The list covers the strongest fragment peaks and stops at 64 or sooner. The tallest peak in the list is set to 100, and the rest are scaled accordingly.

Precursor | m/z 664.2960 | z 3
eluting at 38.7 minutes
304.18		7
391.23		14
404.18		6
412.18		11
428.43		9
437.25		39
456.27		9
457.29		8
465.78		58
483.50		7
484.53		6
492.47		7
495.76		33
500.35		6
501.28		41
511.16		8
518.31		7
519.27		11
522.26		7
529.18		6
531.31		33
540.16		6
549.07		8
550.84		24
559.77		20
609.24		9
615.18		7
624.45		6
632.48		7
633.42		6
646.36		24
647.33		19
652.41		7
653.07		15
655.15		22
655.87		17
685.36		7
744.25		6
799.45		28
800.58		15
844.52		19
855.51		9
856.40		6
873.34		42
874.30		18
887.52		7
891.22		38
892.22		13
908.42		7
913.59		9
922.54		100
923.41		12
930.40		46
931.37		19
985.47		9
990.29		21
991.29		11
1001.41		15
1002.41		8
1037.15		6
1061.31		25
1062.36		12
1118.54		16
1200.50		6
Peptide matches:
#1 AQDQDEGFVAGPEQQSRE 99%
Mods: none
Theoretical neutral mass: 1989.8664 Da
Explained intensity: 67%
Neutral mass: 1989.866 Da
Peptide ends: one end was not made by the enzyme
Stretches of unproven order: A1-E6, P12-Q14
Ion assignments: 304.18 y2, 391.23 y3, 519.27 y4, 873.34 y7, 437.25 y7++, 930.40 y8, 465.78 y8++, 1001.41 y9, 501.28 y9++, 624.45 y11++, 653.07 y12++, 744.25 b7, 891.22 b8, 990.29 b9, 495.76 b9++, 1061.31 b10, 531.31 b10++, 1118.54 b11, 559.77 b11++, 844.52 b16++, 922.54 b17++, 887.52 y16-H2O++, 540.16 b5-H2O, 522.26 b10-H2O++, 550.84 y10++ or b11-H2O++, 892.22 b8 iso1, 931.37 y8 iso1, 991.29 b9 iso1, 1002.41 y9 iso1, 1062.36 b10 iso1

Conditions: enzyme=trypsin. Mass spectrometer LTQ Orbitrap Velos, fragmentation CID. The fragment scans are low resolution (about ±0.5 m/z).